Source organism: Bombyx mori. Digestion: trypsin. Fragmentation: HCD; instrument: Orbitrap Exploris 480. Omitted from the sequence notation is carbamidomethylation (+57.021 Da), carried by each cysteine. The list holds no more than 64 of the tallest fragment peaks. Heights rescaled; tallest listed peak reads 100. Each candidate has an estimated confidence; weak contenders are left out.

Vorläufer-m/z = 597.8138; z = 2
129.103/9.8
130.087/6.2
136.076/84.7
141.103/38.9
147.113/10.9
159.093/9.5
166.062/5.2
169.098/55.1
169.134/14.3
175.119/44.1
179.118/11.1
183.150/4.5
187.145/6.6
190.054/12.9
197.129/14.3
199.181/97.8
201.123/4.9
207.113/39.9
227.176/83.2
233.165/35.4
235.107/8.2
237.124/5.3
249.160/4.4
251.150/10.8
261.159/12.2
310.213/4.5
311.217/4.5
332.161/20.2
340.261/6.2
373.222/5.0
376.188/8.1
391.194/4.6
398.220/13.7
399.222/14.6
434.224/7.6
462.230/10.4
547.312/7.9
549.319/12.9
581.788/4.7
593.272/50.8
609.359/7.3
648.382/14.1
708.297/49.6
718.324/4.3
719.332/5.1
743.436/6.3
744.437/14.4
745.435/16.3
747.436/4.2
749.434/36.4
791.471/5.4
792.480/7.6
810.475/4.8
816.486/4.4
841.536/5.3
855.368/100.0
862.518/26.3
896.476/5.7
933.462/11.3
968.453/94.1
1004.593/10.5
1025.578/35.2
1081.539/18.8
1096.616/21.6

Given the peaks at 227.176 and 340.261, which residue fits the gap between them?
The residue matching the gap of 113.085 is leucine or isoleucine (L/I), residue mass 113.084.

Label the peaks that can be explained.
175.119,y1
391.194,y3
462.230,y4
593.272,y5
708.297,y6
855.368,y7
968.453,y8
1081.539,y9
227.176,b2
340.261,b3
199.181,a2
233.165,internal IF-CO
261.159,internal IF
376.188,internal IFD

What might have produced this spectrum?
{"ILIFDMATDR": "99%"}

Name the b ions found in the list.
b2 and b3.

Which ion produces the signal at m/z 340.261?
The ion b3 gives the peak at m/z 340.261; it corresponds to the first 3 residues (ILI), charge 1+.

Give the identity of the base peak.
At m/z 855.368: y7, corresponding to the last 7 residues (FDMATDR), charge 1+.

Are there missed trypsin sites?
There are none.